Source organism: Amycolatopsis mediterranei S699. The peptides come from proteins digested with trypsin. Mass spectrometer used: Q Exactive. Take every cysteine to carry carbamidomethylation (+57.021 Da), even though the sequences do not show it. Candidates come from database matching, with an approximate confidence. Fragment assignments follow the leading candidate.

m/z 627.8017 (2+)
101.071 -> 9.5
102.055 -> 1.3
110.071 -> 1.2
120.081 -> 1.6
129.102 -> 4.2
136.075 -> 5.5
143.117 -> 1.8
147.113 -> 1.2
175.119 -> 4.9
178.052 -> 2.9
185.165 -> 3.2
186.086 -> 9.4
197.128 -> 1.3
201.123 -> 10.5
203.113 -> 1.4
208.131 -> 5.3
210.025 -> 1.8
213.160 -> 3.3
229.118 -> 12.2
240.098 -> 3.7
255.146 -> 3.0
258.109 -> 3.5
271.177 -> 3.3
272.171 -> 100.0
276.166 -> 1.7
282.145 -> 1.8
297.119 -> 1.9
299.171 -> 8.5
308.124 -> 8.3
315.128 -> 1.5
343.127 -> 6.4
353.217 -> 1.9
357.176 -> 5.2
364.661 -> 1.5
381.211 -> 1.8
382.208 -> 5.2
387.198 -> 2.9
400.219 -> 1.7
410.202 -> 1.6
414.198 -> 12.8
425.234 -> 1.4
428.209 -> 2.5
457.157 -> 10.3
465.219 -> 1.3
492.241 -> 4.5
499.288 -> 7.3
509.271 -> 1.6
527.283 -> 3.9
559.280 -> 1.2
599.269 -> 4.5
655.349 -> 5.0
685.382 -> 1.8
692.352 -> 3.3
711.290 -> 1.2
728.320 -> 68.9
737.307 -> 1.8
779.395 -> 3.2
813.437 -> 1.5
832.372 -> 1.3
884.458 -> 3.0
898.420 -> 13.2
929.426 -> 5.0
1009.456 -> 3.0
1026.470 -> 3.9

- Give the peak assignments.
  175.12 = y1 +R, 272.17 = y2 +P, 387.20 = y3 +D, 728.32 = y6 +PED, 364.66 = y6 2+, 898.42 = y8 +GI, 1026.47 = y9 +Q, 229.12 = b2 +VE, 357.18 = b3 +Q, 414.20 = b4 +G, 527.28 = b5 +I, 255.15 = y2-NH3, 711.29 = y6-NH3, 1009.46 = y9-NH3, 509.27 = b5-H2O, 201.12 = a2, 499.29 = a5, 186.09 = QG internal, 240.10 = EQ-H2O internal, 258.11 = EQ internal, 297.12 = EQG-H2O internal, 299.17 = QGI internal, 315.13 = EQG internal, 457.16 = PEDD internal, 101.07 = immonium Q, 102.06 = immonium E

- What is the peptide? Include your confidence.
  VEQGIPEDDPR
Posterior probability: 99%

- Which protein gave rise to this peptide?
  K(+)-insensitive pyrophosphate-energized proton pump (hppA, A0A9R0P7C9), residues 189 to 199.